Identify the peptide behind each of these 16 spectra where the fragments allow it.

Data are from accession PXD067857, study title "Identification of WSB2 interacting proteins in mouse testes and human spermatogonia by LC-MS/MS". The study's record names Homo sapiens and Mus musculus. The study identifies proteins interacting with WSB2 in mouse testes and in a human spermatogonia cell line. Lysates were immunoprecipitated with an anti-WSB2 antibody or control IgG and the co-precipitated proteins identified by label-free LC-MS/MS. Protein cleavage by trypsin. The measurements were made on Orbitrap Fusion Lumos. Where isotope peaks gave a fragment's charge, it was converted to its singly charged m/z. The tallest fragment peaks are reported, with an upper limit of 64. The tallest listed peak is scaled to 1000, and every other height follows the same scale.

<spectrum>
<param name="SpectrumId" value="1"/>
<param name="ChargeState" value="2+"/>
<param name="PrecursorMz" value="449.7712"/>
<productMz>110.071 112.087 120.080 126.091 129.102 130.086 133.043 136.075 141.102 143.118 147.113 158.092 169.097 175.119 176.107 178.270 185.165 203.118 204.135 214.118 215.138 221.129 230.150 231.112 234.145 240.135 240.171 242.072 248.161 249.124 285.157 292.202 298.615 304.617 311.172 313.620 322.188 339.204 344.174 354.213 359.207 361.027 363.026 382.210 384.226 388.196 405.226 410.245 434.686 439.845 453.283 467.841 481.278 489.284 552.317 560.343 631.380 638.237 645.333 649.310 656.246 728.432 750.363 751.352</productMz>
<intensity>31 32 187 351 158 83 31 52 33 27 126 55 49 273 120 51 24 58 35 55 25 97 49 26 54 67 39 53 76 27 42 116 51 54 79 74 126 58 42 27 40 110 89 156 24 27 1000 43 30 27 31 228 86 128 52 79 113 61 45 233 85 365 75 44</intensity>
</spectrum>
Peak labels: y8 at 728.432; imm K(ac)-NH3 at 126.091; y1-H2O at 129.102; y1 at 147.113; y7 at 631.380; b5 at 481.278; y1-NH3 at 130.086; y6 at 560.343; y2 at 248.161; b3 at 339.204; b6 at 552.317; y2-H2O at 230.150; b4 at 410.245; a2 at 240.171; a5 at 453.283; a1 at 143.118
Assignment: K(ac)PAAAAVTK [70%]; (ac)-KPAAAAVTK [15%]
Too few site-determining ions to place the modification firmly.
Species: Mus musculus

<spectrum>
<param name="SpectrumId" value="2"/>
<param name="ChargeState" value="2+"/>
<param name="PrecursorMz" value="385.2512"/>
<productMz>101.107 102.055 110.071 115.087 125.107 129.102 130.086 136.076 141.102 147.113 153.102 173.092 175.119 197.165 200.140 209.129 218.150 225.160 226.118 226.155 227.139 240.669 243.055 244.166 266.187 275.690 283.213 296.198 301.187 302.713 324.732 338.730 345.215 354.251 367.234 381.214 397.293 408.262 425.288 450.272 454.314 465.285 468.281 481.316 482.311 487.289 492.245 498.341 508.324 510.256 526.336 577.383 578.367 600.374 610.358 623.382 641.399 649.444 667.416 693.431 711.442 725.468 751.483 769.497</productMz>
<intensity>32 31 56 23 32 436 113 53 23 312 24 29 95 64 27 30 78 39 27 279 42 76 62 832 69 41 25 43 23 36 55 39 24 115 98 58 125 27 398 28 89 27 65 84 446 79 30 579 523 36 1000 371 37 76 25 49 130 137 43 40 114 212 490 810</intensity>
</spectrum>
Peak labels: b5 at 526.336; y2 at 244.166; precursor at 769.497; a5 at 498.341; b5-H2O at 508.324; y1-H2O at 129.102; b4 at 425.288; y1 at 147.113; y2-H2O at 226.155; y6 at 641.399; a4 at 397.293; y1-NH3 at 130.086; b6 at 623.382; y2-NH3 at 227.139; a1 at 101.107; b4-NH3 at 408.262; y3 at 345.215
Assignment: KS(-h2o)VKTPK [55%]

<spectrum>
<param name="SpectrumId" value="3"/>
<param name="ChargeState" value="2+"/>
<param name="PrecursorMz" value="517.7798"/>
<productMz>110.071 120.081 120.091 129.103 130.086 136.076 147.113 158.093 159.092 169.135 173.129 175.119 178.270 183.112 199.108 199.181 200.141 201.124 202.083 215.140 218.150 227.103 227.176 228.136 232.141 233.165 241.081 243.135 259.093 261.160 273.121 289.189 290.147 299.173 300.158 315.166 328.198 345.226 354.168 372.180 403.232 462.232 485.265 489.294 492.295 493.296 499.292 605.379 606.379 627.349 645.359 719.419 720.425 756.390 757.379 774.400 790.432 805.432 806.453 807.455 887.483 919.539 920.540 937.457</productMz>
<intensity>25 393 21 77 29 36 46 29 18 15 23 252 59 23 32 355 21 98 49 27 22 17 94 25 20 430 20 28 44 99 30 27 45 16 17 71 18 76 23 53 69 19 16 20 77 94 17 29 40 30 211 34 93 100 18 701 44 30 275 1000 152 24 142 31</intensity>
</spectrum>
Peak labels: y7 at 806.453; y2 at 261.160; a2 at 201.124; y1-H2O at 129.103; y1 at 147.113; imm Y at 136.076; y6 at 719.419; y1-NH3 at 130.086; y8 at 919.539
Assignment: DISYLIS(-h2o)NK [35%]; LFEILEDR [15%]; DIS(-h2o)YLISNK [10%]

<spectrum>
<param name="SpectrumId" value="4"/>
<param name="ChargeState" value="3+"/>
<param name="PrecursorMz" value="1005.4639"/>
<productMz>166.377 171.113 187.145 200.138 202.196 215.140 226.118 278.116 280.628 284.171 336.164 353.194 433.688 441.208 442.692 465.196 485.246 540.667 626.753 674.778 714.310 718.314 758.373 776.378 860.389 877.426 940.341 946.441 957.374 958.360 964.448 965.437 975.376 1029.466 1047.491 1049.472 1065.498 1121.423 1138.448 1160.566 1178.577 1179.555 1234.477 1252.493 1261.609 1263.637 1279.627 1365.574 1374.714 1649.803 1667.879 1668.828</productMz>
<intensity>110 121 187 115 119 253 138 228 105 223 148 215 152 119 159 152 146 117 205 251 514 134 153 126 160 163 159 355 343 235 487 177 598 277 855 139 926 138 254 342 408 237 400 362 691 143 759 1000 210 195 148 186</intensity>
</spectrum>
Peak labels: b12 at 1365.574; y9 at 1065.498; y9-H2O at 1047.491; y11 at 1261.609; b9 at 975.376; b7 at 714.310; y8 at 964.448; y10 at 1178.577; b11-H2O at 1234.477; b11 at 1252.493; y8-H2O at 946.441; b9-H2O at 957.374; y10-H2O at 1160.566; b10 at 1138.448; TL internal at 215.140; b9-NH3 at 958.360; YN internal at 278.116; y2 at 284.171; y3-H2O at 353.194; y12 at 1374.714; y15 at 1649.803; TL-CO internal at 187.145; y7 at 877.426; y7-NH3 at 860.389; y4 at 485.246; b10-NH3 at 1121.423; PQ internal at 226.118; y6 at 776.378; a2 at 171.113; b4 at 441.208
Assignment: TPQNSADC(cam)TYNLSSTLT(-h2o)LTSTQYNSHK [25%]; TPQNSADC(cam)TYNLSST(-h2o)LTLTSTQYNSHK [15%]; TPQNSADC(cam)TYNLS(-h2o)STLTLTSTQYNSHK [15%]; TPQNSADC(cam)TYNLSS(-h2o)TLTLTSTQYNSHK [15%]
Too few site-determining ions to place the modification firmly.

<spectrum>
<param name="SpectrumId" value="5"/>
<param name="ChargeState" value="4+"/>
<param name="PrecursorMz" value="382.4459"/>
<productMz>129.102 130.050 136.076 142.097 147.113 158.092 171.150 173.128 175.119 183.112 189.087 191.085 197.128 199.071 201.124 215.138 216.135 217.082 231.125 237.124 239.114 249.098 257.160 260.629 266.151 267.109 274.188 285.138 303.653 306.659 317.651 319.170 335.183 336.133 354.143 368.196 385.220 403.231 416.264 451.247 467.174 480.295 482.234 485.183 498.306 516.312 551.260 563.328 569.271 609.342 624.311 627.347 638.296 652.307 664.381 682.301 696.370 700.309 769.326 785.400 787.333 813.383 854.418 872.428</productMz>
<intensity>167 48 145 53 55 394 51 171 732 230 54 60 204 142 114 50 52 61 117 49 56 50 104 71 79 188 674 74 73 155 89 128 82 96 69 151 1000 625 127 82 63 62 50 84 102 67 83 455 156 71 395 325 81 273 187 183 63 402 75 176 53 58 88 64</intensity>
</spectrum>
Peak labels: none
Assignment: none found

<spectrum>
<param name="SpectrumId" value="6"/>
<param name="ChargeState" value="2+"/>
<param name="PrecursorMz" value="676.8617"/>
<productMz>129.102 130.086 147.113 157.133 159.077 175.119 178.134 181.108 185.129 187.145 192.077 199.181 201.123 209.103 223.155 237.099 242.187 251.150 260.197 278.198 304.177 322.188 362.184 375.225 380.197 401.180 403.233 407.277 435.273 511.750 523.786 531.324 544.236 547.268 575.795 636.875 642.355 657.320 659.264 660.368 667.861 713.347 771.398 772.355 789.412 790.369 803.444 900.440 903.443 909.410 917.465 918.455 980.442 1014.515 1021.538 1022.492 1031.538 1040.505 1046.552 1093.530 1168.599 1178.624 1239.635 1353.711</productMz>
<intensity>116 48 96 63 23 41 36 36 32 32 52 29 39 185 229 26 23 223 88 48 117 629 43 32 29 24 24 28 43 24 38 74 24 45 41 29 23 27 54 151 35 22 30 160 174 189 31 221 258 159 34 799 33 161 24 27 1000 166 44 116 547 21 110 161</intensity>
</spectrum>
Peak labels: y8 at 1031.538; y7 at 918.455; b3 at 322.188; y9 at 1168.599; HL-CO internal at 223.155; HL internal at 251.150; y7-H2O at 900.440; AH internal at 209.103; y6 at 789.412; y8-NH3 at 1014.515; y5 at 660.368; b3-H2O at 304.177; b9 at 1093.530; y1-H2O at 129.102; y10 at 1239.635; y1 at 147.113; y2 at 260.197; y4 at 531.324; a2 at 157.133; y1-NH3 at 130.086; b9++ at 547.268; HLE-H2O internal at 362.184; b4 at 435.273; y9-H2O++ at 575.795; AH-CO internal at 181.108; precursor-H2O++ at 667.861; y3 at 375.225; b2 at 185.129; y6-H2O at 771.398; HLE internal at 380.197; a4 at 407.277; EEER internal at 544.236; ERD internal at 401.180; y2-H2O at 242.187; y5-H2O at 642.355
Assignment: LAHLEEERDLK [99%]
Modified residues: none; Specificity: one end was not made by the enzyme

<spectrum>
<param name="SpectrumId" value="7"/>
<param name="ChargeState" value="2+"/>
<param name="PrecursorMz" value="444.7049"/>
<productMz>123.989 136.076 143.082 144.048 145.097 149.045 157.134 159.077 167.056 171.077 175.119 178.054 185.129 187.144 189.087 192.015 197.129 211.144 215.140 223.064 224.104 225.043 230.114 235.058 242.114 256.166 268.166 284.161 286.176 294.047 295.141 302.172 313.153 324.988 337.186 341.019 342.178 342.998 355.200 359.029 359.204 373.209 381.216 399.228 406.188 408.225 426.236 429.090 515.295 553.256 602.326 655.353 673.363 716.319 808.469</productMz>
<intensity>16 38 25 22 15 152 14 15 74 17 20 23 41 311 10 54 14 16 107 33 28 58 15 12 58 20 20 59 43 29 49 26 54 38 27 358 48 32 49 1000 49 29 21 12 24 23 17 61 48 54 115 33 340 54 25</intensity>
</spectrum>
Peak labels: y4 at 553.256; y5 at 716.319; imm Y at 136.076; y3 at 406.188; y1 at 175.119; a2 at 145.097
Assignment: ATYFC(cam)AR [70%]

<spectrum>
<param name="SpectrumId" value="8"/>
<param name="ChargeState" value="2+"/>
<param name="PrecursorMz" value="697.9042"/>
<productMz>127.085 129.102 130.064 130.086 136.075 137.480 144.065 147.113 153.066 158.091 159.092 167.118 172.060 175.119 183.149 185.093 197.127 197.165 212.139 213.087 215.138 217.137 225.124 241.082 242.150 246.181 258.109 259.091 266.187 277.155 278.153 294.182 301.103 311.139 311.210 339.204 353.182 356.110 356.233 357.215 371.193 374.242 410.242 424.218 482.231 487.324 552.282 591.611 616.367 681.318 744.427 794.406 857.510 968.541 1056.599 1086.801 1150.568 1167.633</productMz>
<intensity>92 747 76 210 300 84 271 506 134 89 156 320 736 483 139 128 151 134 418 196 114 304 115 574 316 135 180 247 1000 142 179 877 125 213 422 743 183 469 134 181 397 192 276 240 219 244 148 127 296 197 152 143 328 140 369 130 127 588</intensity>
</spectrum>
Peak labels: y1-H2O at 129.102; b3 at 339.204; y10 at 1167.633; y1 at 147.113; a3 at 311.210; LQE internal at 371.193; y9 at 1056.599; y7 at 857.510; y5 at 616.367; b4 at 410.242; y4 at 487.324; E(-h2o)AQL internal at 424.218; y1-NH3 at 130.086; y3 at 374.242; LQE-H2O internal at 353.182; y3-NH3 at 357.215; y6 at 744.427; y8-NH3 at 968.541; y2 at 246.181; y3-H2O at 356.233
Assignment: KVE(-h2o)AQLQELQVK [85%]
Modified residues: dehydration on E3

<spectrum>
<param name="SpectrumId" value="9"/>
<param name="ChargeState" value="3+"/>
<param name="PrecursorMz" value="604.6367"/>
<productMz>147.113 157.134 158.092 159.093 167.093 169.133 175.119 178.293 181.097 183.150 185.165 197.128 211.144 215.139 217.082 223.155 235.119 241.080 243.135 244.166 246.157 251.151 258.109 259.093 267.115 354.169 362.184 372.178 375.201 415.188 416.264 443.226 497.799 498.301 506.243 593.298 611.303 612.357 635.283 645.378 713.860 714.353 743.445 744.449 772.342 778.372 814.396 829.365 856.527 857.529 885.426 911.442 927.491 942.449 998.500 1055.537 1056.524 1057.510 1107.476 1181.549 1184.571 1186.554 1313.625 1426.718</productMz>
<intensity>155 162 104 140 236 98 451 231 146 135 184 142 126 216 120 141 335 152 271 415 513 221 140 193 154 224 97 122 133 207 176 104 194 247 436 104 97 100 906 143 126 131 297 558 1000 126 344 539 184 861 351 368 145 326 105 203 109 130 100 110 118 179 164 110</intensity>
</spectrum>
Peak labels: y6 at 772.342; y5 at 635.283; y2 at 246.157; y1 at 175.119; y4 at 506.243; y7 at 885.426; b6 at 814.396; ELE-H2O internal at 354.169; y10 at 1313.625; b7 at 927.491; y3 at 375.201; y12++ at 778.372; y11++ at 713.860; ELE internal at 372.178; y9 at 1184.571; y11 at 1426.718; y8 at 998.500; y1-NH3 at 158.092; b5-NH3 at 611.303
Assignment: KQELEE(cam)ILHEMEAR [70%]

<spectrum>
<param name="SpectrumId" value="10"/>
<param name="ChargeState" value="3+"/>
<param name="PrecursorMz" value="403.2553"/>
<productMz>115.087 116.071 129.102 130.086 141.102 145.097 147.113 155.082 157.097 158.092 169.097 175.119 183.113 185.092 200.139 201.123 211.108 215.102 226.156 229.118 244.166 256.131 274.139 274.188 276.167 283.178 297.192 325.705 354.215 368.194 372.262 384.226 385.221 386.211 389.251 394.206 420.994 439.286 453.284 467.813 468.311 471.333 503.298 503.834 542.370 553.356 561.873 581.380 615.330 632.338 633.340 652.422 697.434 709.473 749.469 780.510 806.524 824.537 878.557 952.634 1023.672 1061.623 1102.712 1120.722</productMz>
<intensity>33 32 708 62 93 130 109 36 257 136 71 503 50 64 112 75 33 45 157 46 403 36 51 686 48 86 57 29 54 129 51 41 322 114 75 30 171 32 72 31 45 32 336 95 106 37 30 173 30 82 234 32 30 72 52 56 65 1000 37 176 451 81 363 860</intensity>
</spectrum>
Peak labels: y7 at 824.537; y10 at 1120.722; y1-H2O at 129.102; y9 at 1023.672; y2 at 244.166; a2 at 157.097; y8 at 952.634; PK(cam)AVK internal at 581.380; y2-H2O at 226.156; y1 at 147.113; y5 at 542.370; PK(cam)AV internal at 453.284; b2 at 185.092; y1-NH3 at 130.086; PAK internal at 297.192; PK(cam)A internal at 354.215; y3 at 372.262; y8-NH3++ at 468.311; b4 at 384.226; b3 at 256.131; y4 at 471.333
Assignment: SPAKPK(cam)AVKPK [75%]

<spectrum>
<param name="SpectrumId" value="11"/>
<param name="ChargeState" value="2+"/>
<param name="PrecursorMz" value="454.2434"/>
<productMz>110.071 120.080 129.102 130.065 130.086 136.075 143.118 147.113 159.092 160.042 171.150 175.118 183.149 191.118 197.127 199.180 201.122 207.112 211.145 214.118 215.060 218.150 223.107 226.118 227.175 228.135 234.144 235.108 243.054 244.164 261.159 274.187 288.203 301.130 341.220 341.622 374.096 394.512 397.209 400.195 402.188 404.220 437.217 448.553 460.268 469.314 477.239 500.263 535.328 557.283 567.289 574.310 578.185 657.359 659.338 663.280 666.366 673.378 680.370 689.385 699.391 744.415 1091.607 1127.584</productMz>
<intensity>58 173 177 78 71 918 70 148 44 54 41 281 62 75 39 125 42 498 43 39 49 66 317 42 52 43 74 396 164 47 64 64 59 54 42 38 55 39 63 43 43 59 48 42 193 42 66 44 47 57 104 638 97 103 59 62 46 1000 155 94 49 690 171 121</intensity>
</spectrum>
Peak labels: y5 at 673.378; imm Y at 136.075; y6 at 744.415; y4 at 574.310; a2 at 207.112; b2 at 235.108; y1 at 175.118; y3 at 460.268; y2 at 274.187; y4-NH3 at 557.283; NW internal at 301.130; imm W at 159.092; VNW internal at 400.195; VN internal at 214.118
Assignment: YAVNWVR [99%]
Modified residues: none; Species: Mus musculus; Specificity: one end was not made by the enzyme

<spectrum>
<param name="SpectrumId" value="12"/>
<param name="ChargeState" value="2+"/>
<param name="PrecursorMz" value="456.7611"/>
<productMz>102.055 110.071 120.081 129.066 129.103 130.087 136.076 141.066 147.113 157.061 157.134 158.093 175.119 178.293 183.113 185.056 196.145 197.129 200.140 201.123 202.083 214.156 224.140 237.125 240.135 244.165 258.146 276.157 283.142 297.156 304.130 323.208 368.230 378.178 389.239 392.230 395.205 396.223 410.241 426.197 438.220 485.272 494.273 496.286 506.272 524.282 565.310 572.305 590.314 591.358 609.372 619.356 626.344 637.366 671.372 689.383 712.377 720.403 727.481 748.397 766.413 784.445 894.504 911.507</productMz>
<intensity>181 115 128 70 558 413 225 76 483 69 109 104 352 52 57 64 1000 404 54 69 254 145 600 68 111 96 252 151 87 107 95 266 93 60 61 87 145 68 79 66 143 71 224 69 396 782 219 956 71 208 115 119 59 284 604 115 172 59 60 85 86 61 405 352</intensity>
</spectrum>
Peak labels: none
Assignment: no confident match

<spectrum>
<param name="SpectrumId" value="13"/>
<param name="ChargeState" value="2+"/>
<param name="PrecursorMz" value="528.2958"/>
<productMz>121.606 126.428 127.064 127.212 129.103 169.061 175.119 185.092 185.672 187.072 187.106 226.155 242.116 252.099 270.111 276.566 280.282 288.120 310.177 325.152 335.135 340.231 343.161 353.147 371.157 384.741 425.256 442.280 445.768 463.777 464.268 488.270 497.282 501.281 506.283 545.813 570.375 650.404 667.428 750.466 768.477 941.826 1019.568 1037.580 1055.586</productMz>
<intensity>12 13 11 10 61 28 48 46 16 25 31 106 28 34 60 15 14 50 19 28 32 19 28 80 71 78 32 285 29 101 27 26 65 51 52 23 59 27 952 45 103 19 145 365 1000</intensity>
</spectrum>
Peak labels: precursor at 1055.586; y5 at 667.428; y3 at 442.280; PK internal at 226.155; y6 at 768.477; y8++ at 463.777; y6++ at 384.741; b4-H2O at 371.157; b3-H2O at 270.111; y4 at 570.375; b3 at 288.120; y1 at 175.119; y6-H2O at 750.466; y3-NH3 at 425.256; b2-H2O at 169.061; y5-NH3 at 650.404; b2 at 187.072
Assignment: EGTTPKPK(ac)R [90%]
Modified residues: acetylation on K8; Species: Homo sapiens

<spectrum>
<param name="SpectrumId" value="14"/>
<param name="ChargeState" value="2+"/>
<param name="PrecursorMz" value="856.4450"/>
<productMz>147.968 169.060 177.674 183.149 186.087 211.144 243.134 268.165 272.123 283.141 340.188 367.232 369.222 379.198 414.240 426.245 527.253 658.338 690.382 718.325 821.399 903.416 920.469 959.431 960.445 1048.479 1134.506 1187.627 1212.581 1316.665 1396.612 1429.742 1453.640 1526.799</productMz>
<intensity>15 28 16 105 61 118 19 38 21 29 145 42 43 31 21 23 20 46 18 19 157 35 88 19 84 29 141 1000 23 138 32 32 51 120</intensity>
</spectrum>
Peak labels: y10 at 1187.627; y7 at 821.399; PLE internal at 340.188; y11 at 1316.665; y13 at 1526.799; PL internal at 211.144; PL-CO internal at 183.149; y8 at 920.469; b2 at 186.087; y6 at 658.338; y3 at 369.222; PK(ac)V internal at 367.232; PK(ac) internal at 268.165; y12 at 1429.742; b4-NH3 at 379.198; b3 at 283.141; b2-NH3 at 169.060; y4 at 426.245; LE internal at 243.134
Assignment: GQPLEPK(ac)VYTMGPPR [90%]
Modified residues: acetylation on K7

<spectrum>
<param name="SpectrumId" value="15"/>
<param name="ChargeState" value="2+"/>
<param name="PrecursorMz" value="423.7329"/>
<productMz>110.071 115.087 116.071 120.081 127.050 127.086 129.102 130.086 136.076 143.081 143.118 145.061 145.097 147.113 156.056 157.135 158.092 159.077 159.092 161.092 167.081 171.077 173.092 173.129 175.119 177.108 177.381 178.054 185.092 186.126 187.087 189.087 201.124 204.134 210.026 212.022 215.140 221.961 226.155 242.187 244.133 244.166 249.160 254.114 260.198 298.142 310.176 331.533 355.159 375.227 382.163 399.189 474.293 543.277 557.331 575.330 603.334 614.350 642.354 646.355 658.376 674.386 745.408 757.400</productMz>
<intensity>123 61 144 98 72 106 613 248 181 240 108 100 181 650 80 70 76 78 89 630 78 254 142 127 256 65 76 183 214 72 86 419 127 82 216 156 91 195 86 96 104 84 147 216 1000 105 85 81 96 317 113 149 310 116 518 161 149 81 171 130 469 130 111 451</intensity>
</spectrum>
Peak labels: y2 at 260.198; y1 at 147.113; a2 at 161.092; y1-H2O at 129.102; y5-H2O at 557.331; y6 at 658.376; b2 at 189.087; y3 at 375.227; y4 at 474.293; b2-H2O at 171.077; y1-NH3 at 130.086; b3-H2O at 254.114; T(-h2o)T internal at 185.092; T(-h2o)TVD internal at 399.189; TV-CO internal at 173.129; TV internal at 201.124; y7 at 745.408; a3 at 244.133; y2-H2O at 242.187; b4-H2O at 355.159; T(-h2o)T-H2O internal at 167.081
Assignment: TST(-h2o)TVDLK [60%]; TSTT(-h2o)VDLK [25%]
Too few site-determining ions to place the modification firmly.

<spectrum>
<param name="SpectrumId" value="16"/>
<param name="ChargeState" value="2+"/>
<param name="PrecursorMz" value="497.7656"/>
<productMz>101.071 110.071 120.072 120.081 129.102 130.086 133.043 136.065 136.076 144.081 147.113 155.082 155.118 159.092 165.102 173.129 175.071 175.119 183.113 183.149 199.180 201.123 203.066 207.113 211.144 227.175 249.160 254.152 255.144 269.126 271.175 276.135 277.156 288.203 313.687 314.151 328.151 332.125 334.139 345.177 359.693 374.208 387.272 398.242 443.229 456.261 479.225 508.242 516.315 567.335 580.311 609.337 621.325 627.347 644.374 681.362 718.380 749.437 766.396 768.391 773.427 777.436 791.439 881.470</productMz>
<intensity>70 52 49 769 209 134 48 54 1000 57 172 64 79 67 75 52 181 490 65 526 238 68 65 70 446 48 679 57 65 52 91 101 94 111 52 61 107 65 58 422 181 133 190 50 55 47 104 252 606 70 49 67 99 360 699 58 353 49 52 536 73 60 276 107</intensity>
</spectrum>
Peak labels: imm Y at 136.076; a2 at 249.160; y3 at 345.177; y6 at 718.380; y4 at 508.242; y1-H2O at 129.102; y6++ at 359.693; y1 at 147.113; y1-NH3 at 130.086; b3 at 374.208; y3-NH3 at 328.151; y5 at 621.325; b2 at 277.156; PIYS(-h2o) internal at 443.229
Assignment: YLPIYS(-h2o)EK [45%]; YLPIYSE(-h2o)K [45%]
Too few site-determining ions to place the modification firmly.
Species: Mus musculus